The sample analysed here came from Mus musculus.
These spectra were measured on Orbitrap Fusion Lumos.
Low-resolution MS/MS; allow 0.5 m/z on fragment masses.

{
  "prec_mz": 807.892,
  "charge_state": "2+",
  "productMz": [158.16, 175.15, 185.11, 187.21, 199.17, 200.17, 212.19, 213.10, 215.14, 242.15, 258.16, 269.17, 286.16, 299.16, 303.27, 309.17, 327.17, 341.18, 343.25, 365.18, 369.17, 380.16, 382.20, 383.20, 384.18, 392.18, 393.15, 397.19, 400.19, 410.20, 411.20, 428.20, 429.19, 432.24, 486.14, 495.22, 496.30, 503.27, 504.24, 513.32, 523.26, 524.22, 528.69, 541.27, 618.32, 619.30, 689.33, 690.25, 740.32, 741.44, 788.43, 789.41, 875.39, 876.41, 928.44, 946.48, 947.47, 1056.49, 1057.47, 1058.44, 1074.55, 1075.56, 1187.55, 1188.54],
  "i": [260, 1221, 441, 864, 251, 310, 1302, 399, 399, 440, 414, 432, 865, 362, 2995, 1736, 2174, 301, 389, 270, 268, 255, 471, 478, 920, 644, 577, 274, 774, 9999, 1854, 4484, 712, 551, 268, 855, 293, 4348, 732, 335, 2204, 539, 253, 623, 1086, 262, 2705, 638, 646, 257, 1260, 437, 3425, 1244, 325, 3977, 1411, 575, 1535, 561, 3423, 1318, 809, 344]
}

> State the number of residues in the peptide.
15 amino acid residues.

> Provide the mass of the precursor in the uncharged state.
(m/z − 1.00728) × 2 = 1613.769 Da.

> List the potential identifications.
(-nh3)-QSQTLQASVADAEQR
ID confidence: 0.99

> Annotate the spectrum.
{"175.15": "y1 +R", "303.27": "y2 +Q", "432.24": "y3 +E", "503.27": "y4 +A", "618.32": "y5 +D", "689.33": "y6 +A", "788.43": "y7 +V", "875.39": "y8 +S", "946.48": "y9 +A", "1074.55": "y10 +Q", "1187.55": "y11 +L", "199.17": "b2 +(-nh3)-QS", "327.17": "b3 +Q", "428.20": "b4 +T", "541.27": "b5 +L", "740.32": "b7 +QA", "158.16": "y1-NH3", "286.16": "y2-NH3", "928.44": "y9-H2O", "1056.49": "y10-H2O", "1057.47": "y10-NH3", "309.17": "b3-H2O", "410.20": "b4-H2O", "523.26": "b5-H2O", "299.16": "a3", "400.19": "a4", "513.32": "a5", "429.19": "b4 13C", "504.24": "y4 13C", "619.30": "y5 13C", "690.25": "y6 13C", "741.44": "b7 13C", "789.41": "y7 13C", "876.41": "y8 13C", "947.47": "y9 13C", "1058.44": "y10-NH3 13C", "1075.56": "y10 13C", "1188.54": "y11 13C"}

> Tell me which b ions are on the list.
b2, b3, b4, b5 and b7.

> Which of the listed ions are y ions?
y1, y2, y3, y4, y5, y6, y7, y8, y9, y10 and y11.

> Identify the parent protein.
Keratin, type II cytoskeletal 4 (Krt4, P07744), residues 384 to 398.